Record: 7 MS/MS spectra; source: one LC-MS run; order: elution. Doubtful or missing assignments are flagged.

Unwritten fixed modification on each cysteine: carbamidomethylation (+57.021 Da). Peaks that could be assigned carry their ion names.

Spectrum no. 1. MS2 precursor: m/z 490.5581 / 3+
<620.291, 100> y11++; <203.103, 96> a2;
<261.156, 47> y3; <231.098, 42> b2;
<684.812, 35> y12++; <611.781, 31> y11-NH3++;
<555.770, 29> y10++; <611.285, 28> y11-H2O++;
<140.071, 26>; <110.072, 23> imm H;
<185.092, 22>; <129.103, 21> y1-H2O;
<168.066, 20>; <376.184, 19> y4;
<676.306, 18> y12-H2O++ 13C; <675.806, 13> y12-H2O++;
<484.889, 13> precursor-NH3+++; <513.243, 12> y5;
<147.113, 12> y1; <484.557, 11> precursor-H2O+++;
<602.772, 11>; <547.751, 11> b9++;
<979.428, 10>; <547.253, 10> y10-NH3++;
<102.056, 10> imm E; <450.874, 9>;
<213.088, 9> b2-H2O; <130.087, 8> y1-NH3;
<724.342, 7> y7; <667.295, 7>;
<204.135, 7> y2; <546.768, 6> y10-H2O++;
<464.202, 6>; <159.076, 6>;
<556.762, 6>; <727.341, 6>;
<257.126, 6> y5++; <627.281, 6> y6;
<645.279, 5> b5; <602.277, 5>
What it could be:
1) TEEERTPNHDGGK | 0.99
Formula: C58H92N20O25 | Precursor error: -1.2 ppm | Cleavages seen: 11 of 12 | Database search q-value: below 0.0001 | Protein: Neural cell adhesion molecule 1 (Ncam1, P13595) | Species: Mus musculus

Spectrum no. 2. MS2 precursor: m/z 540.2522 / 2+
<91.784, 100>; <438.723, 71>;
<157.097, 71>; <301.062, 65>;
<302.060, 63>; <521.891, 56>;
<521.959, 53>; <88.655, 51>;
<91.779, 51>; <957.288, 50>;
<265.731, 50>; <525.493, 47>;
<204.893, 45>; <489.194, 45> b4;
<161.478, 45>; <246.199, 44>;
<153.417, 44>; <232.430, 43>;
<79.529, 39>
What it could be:
1) MLEDCQRK | 0.60

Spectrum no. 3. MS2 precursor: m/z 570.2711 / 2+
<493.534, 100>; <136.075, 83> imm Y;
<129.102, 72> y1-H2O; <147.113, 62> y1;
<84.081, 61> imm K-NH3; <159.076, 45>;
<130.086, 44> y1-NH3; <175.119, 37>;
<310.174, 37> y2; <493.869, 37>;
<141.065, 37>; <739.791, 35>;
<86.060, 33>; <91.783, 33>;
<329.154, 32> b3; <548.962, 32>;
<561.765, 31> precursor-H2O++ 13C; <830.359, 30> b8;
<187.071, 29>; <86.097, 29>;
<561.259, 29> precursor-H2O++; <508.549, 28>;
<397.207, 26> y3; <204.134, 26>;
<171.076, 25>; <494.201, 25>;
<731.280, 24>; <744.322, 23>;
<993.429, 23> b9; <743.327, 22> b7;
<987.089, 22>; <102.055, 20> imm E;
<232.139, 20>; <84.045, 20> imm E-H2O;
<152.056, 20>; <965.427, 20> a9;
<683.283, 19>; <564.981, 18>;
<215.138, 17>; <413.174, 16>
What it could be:
1) GRDPTSESYK | 0.90
Formula: C47H74N14O19 | Precursor error: +1.9 ppm | Cleavages seen: 4 of 9 | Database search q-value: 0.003 | Protein: SUMO-activating enzyme subunit 1 (Sae1, Q9R1T2) | Species: Mus musculus

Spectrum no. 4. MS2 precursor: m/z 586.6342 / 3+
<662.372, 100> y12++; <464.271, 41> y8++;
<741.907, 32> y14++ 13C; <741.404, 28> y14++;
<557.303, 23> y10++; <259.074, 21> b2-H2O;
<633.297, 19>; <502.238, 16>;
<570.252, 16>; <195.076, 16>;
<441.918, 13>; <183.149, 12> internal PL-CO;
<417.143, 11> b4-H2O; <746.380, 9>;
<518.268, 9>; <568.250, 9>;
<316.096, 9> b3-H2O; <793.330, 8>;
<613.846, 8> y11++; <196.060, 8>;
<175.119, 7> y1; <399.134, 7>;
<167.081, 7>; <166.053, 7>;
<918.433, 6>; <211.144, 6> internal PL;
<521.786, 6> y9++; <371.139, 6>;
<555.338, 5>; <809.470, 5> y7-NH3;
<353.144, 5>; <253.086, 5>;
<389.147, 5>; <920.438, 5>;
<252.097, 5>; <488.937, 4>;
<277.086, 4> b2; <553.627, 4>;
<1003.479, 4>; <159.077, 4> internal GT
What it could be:
1) EM[+15.9949]GTPLADTPTRPVTR | 0.90
Formula: C73H124N22O26S | Precursor error: +1.7 ppm | Cleavages seen: 7 of 15 | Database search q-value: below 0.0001 | Protein: Dihydropyrimidinase-related protein 5 (Dpysl5, Q9EQF6) | Species: Mus musculus

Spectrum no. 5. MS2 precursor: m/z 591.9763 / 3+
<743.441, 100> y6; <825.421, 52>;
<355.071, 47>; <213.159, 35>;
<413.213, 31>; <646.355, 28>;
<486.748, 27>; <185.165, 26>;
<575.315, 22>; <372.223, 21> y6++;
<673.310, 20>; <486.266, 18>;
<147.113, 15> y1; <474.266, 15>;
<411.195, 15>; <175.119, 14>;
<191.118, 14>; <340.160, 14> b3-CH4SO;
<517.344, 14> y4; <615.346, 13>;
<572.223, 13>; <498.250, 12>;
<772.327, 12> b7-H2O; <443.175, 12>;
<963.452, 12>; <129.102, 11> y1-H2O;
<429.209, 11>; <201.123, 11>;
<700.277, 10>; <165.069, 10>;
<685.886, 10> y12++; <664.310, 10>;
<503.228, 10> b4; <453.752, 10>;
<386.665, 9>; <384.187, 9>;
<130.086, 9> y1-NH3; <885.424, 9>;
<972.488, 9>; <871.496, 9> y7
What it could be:
1) M[+15.9949]QQVEASLQPETLRK | 0.90
Formula: C74H128N22O26S | Precursor error: -1.1 ppm | Cleavages seen: 6 of 14 | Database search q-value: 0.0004

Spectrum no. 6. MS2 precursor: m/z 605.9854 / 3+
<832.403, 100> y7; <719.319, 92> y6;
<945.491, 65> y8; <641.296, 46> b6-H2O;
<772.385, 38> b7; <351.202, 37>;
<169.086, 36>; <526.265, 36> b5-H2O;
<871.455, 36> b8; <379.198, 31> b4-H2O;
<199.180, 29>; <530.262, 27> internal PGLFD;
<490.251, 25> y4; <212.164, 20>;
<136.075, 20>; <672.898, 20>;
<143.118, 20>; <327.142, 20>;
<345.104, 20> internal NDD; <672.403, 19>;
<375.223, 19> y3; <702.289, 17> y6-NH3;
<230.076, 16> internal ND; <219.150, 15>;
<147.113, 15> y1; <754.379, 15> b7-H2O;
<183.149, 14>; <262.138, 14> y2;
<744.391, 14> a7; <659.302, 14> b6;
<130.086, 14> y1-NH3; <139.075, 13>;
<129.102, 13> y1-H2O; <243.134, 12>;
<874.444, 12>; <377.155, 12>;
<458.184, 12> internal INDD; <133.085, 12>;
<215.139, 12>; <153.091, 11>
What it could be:
1) EPGLFDLVIINDDLDK | 0.99
Formula: C82H130N18O28 | Precursor error: +2.3 ppm | Cleavages seen: 9 of 15 | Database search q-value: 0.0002 | Protein: Guanylate kinase (Guk1, Q64520) | Species: Mus musculus

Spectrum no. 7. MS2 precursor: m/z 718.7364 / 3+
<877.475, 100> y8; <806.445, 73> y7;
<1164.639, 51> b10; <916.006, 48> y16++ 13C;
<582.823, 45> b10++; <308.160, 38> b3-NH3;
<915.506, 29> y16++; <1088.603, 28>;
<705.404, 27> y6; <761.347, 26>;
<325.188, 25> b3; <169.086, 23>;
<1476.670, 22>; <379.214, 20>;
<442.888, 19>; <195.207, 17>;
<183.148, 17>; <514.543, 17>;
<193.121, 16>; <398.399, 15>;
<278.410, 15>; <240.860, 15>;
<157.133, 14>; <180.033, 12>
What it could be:
1) NPILERLAEQIATLCATLK | 0.90
Formula: C94H164N26O29S | Precursor error: -0.2 ppm | Cleavages seen: 5 of 18 | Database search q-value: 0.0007 | Protein: Syntaxin-binding protein 1 (Stxbp1, O08599) | Species: Mus musculus

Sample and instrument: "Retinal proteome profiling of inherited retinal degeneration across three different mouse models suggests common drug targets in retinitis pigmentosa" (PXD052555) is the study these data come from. Source organism: Mus musculus. Retinal proteomes of inherited retinal degeneration mouse models were compared with age- and sex-matched wild-type mice to find shared disease pathways and possible drug targets in retinitis pigmentosa. This set holds the rd10 cohort reared in darkness to postnatal day 28, then moved to cyclic light and sampled at postnatal day 38, with 6 rd10 and 6 wild-type retinas analysed by data-dependent acquisition. Experimental condition: material: retina; genotype: Pde6b rd10 homozygous; health: retinitis pigmentosa model; time: postnatal day 38; setting: dark rearing to postnatal day 28, then cyclic light rearing for 9 days; sex: female. Proteolytic enzyme: trypsin. Instrument: Q Exactive; fragmentation: HCD.